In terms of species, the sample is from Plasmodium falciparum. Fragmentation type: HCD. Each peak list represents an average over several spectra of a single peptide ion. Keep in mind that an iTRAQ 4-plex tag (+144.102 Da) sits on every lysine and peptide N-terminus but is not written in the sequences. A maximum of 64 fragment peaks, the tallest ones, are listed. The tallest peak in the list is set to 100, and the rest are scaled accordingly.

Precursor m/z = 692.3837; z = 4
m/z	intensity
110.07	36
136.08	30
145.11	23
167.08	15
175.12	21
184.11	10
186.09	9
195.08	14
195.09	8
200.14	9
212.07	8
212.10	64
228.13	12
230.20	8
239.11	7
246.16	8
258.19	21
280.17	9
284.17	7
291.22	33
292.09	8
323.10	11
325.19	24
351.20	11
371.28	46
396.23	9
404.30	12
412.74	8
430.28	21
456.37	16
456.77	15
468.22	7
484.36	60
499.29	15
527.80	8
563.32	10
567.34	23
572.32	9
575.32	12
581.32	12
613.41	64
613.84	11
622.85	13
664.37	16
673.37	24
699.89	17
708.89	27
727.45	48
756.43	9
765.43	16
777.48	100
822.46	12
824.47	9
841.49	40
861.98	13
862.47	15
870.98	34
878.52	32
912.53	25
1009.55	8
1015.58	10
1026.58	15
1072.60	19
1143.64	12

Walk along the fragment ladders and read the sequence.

Neutral mass 2765.506 Da (precursor m/z 692.3837, 4+).

The y ladder begins at 19.018 (water plus a proton) and is read from the C-terminus:
y1 175.12: +156.10 = R
y2 246.16: +71.04 = A
y4 430.28: +184.12 = tentatively A + L/I, order unknown
y5 567.34: +137.06 = H
y7 777.48: +210.14 = tentatively L/I + P, order unknown
y8 878.52: +101.04 = T
y9 1015.58: +137.06 = H
y10 1072.60: +57.02 = G
y11 1143.64: +71.04 = A
Interval from the last y ion to the full peptide (MH+): 1622.87 = a gap of unknown composition

Reading the b ions from the N-terminus, with a proton (1.007) as the start:
b1 258.19: +257.18 = L/I with the terminal +144.10
b2 371.28: +113.09 = L/I
b3 484.36: +113.08 = L/I
b4 613.41: +129.05 = E
b5 727.45: +114.04 = N
b6 841.49: +114.04 = N
b7 912.53: +71.04 = A
b8 1026.58: +114.05 = N

The complement of y 1143.64 lies 597.30 from b 1026.58: a gap of unknown composition

That gives LLLENNAN<597.30>AGHT<210.14>H<184.12>AR; these steps do not settle the rest. L = Leu or Ile.

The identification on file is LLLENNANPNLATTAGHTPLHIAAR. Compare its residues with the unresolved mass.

Gap 597.30 -> PNLATT (597.312)
Gap 210.14 -> PL (210.137)
Gap 184.12 -> IA (184.121)
The peptide's calculated mass is 2765.506 Da.

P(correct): 0.99
Identified fragments: 110.07 (imm(H)), 145.11 (whole tag), 175.12 (y(1)), 184.11 (int(NP-CO)), 186.09 (int(NA)), 195.09 (int(GH)), 200.14 (int(NL-CO)), 212.10 (int(NP)), 228.13 (int(NL)), 230.20 (a(1)), 239.11 (int(HT)), 246.16 (y(2)), 258.19 (b(1)), 284.17 (y(5)^2+), 325.19 (int(PNL)), 371.28 (b(2)), 396.23 (int(PNLA)), 430.28 (y(4)), 456.37 (a(3)), 484.36 (b(3)), 499.29 (y(9)-H2O^2+), 527.80 (y(10)-H2O^2+), 563.32 (y(11)-H2O^2+), 567.34 (y(5)), 572.32 (y(11)^2+), 613.41 (b(4)), 613.84 (y(12)-H2O^2+), 622.85 (y(12)^2+), 664.37 (y(13)-H2O^2+), 673.37 (y(13)^2+), 699.89 (y(14)-H2O^2+), 708.89 (y(14)^2+), 727.45 (b(5)), 756.43 (y(15)-H2O^2+), 765.43 (y(15)^2+), 777.48 (y(7)), 822.46 (y(16)^2+), 824.47 (b(6)-NH3), 841.49 (b(6)), 861.98 (y(17)-H2O^2+), 862.47 (y(17)-NH3^2+), 870.98 (y(17)^2+), 878.52 (y(8)), 912.53 (b(7)), 1009.55 (b(8)-NH3), 1015.58 (y(9)), 1026.58 (b(8)), 1072.60 (y(10)), 1143.64 (y(11))